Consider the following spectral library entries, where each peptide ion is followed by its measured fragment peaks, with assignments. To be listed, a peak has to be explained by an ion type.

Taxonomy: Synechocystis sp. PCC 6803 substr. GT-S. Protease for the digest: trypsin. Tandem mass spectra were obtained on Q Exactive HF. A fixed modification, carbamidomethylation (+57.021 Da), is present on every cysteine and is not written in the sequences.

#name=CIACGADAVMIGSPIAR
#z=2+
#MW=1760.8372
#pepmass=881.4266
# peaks
133.043;96 (a1)
175.119;134 (y1)
246.127;999 (a2)
246.154;73 (y2)
274.122;606 (b2)
289.095;66 (int. ACG)
345.159;457 (b3)
404.121;84 (int. CGAD)
456.292;248 (y4)
505.189;111 (b4)
543.325;148 (y5)
600.346;829 (y6)
633.246;93 (b6)
713.430;309 (y7)
748.275;74 (b7)
844.470;702 (y8)
943.537;310 (y9)
1014.577;264 (y10)
1049.422;47 (b10)
1129.603;392 (y11)
1200.641;183 (y12)
1257.662;481 (y13)
1417.694;391 (y14)
1488.729;525 (y15)
Match confidence: very strong, 99%